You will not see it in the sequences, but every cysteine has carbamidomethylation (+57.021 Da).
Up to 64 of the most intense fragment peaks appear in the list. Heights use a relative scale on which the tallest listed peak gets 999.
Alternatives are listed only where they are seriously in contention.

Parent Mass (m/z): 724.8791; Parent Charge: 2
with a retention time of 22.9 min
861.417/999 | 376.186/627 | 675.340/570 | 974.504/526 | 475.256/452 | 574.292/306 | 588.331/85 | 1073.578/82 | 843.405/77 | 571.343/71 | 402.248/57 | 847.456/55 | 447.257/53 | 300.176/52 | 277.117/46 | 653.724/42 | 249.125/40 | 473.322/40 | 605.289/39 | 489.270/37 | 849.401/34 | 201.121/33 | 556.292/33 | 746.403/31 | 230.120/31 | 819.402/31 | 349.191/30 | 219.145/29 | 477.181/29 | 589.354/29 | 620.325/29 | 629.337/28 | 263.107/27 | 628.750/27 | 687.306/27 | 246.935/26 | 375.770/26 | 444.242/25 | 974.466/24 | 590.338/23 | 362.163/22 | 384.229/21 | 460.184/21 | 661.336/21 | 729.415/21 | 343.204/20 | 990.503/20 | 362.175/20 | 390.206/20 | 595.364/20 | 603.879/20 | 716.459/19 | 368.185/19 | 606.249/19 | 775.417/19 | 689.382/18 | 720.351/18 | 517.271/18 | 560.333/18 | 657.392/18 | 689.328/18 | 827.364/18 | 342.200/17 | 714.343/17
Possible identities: {"IDFVIWTGDNIR": "99%"}
Theoretical neutral mass: 1447.7460 Da
Explained intensity: 74%
Backbone bonds with an ion: 7 of 11
From protein: Endopolyphosphatase (PPN1, Q04119)
Organism: Saccharomyces cerevisiae
Peak identities: 402.248 is y3, 517.271 is y4, 574.292 is y5, 675.340 is y6, 861.417 is y7, 974.504 is y8, 1073.578 is y9, 376.186 is b3, 475.256 is b4, 588.331 is b5, 843.405 is y7-18, 201.121 is a2, 447.257 is a4, 460.184 is internal-WTGD

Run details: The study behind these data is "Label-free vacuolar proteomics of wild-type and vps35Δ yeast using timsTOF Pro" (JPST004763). The sample was sourced from Saccharomyces cerevisiae. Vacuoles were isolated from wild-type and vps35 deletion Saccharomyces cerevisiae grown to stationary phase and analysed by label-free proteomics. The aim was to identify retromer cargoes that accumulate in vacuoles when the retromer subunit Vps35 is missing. Recorded for this sample: strain: BY4741; material: isolated vacuoles; genotype: vps35 deletion; time: stationary phase. The sample was digested using trypsin. Note that the instrument was timsTOF Pro.